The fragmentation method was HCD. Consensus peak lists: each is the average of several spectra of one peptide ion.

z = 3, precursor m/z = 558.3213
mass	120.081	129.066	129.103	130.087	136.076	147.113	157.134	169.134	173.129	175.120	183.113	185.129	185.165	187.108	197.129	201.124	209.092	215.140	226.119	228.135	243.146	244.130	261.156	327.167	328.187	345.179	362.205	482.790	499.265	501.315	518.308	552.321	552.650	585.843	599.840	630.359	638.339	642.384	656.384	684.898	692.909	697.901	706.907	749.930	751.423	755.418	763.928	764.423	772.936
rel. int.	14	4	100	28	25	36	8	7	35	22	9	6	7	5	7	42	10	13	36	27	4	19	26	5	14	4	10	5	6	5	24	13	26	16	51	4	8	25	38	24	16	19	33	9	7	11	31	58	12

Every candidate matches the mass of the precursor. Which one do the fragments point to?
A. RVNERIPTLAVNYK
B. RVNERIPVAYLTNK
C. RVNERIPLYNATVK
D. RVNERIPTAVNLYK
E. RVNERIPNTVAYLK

Choice B, RVNERIPVAYLTNK.

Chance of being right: 99%
Peak assignments: y1 = 147.113, y2 = 261.156, y3 = 362.205, b4 = 499.265, b5++ = 328.187, b8++ = 482.790, b9++ = 518.308, b10++ = 599.840, b11++ = 656.384, b12++ = 706.907, b13++ = 763.928, y1-H2O = 129.103, y1-NH3 = 130.087, y2-H2O = 243.146, y2-NH3 = 244.130, y3-NH3 = 345.179, y13-H2O++ = 749.930, b2-NH3++ = 120.081, b6-NH3 = 751.423, b12-H2O++ = 697.901, b13-NH3++ = 755.418, prec-H2O+++ = 552.321, prec-NH3+++ = 552.650, int. PV-CO = 169.134, int. PV = 197.129, int. LT = 215.140, imm(Y) = 136.076